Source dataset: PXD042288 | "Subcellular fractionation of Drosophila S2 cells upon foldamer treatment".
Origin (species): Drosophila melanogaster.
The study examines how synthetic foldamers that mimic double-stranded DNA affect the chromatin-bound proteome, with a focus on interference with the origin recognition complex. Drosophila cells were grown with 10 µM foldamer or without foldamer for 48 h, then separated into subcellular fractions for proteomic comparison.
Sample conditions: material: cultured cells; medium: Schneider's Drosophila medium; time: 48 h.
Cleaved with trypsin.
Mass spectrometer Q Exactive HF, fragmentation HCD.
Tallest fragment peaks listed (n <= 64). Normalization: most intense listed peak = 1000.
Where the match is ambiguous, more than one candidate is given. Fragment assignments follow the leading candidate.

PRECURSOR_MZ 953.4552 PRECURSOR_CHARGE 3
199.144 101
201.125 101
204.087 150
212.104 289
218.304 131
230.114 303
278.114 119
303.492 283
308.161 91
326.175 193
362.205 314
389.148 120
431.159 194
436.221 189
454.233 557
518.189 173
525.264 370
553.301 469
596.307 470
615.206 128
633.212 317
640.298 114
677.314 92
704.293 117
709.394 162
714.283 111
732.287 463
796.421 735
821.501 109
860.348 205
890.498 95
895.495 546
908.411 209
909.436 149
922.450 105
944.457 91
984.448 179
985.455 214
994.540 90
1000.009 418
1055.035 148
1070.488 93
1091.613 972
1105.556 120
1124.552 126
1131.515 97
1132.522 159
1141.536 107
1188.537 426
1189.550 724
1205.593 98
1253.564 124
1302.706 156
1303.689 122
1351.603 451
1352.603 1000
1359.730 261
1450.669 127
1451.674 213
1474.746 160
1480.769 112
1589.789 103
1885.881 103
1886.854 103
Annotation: VV internal = 199.144 | SI internal = 201.125 | PN internal = 212.104 | y3 = 362.205 | b3 = 389.148 | DWE internal = 431.159 | b4 = 518.189 | y4 = 525.264 | y5 = 596.307 | b5-H2O = 615.206 | b5 = 633.212 | PLAQDD internal = 640.298 | a6 = 704.293 | y6 = 709.394 | b6-H2O = 714.283 | b6 = 732.287 | y7 = 796.421 | b7 = 860.348 | y8 = 895.495 | y9 = 994.540 | y19^2 = 1000.009 | y20-H2O^2 = 1055.035 | b9 = 1070.488 | y10 = 1091.613 | b10 = 1141.536 | y12 = 1302.706 | y13 = 1359.730 | y14 = 1474.746 | y15 = 1589.789
Assignment: SDWEDVQPLAQDDGPNPVVSIAYSQK, confident, 99%
Elemental formula: C125H188N32O45
Monoisotopic mass: 2857.3406 Da
Precursor error: +1.1 ppm
Explained intensity: 49%
Bonds covered: 19 of 25
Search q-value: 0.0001
Order not fixed by the main ion series: S1-W3, P8-L9, P15-N16, S24-K26